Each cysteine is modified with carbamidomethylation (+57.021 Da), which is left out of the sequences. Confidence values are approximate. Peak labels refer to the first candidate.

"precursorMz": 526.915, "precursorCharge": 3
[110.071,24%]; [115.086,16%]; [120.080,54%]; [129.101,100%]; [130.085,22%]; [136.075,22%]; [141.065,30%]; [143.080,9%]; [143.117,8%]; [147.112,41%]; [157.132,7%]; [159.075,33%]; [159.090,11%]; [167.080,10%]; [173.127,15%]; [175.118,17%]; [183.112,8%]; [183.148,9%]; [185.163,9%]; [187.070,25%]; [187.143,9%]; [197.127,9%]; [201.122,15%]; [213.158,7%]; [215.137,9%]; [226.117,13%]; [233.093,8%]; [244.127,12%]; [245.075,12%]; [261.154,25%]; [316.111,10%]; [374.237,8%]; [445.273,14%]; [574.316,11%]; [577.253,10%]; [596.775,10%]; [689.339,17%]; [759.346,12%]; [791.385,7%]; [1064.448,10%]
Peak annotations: y1+ +K 147.112 | y2+ +N 261.154 | y3+ +L 374.237 | y4+ +A 445.273 | y5+ +E 574.316 | y6+ +D 689.339 | y9+ +DEM 1064.448 | y10++ +K 596.775 | b2+ +AD 187.070 | b7+ 759.346 | y1-H2O+ 129.101 | y1-NH3+ 130.085 | y2-NH3+ 244.127 | a2+ 159.075 | int DEA 316.111
Putative peptide: ADSLKDEMDEALNK
Estimated probability: 99%
Theoretical neutral mass: 1577.7243 Da
Bonds covered: 10 of 13
Organism: Sparus aurata
Observed mass: 1577.723 Da
Residues the ladder does not order: A1-D2, S3-L4, D6-E7

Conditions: The sample was prepared from Sparus aurata. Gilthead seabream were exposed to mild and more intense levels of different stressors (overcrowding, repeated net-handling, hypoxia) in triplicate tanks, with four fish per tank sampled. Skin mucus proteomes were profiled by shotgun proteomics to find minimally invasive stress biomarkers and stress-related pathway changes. Sample details: material: skin mucus; treatment: repeated net-handling. The protein sample was treated with trypsin for digestion. MS instrument: Q Exactive.